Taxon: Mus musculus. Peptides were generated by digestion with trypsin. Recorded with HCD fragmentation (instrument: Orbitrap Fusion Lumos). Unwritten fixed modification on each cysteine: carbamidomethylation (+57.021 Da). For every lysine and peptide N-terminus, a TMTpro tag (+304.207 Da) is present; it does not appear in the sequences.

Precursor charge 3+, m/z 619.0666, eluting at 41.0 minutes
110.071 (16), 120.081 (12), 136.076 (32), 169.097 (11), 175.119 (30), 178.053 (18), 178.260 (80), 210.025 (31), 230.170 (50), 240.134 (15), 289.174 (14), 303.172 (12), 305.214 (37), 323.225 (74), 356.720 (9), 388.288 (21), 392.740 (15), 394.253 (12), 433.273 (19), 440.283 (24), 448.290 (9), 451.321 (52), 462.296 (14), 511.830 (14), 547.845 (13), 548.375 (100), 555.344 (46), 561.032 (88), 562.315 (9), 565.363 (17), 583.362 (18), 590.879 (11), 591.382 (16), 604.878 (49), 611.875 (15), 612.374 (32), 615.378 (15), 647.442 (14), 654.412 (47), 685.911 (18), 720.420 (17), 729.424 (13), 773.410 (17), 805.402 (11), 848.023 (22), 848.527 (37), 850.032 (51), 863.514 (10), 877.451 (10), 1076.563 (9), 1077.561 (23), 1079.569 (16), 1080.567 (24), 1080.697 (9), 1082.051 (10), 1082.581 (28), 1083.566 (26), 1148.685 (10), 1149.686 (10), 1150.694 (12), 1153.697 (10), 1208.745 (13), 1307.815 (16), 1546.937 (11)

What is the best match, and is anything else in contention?
GKEVSVVPK, confident

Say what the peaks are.
mz,ion
451.32,y1
548.38,y2
647.44,y3
462.30,b3(2+)
511.83,b4(2+)
555.34,b5(2+)
1208.75,b6
604.88,b6(2+)
1307.82,b7
654.41,b7(2+)
305.21,cleaved tag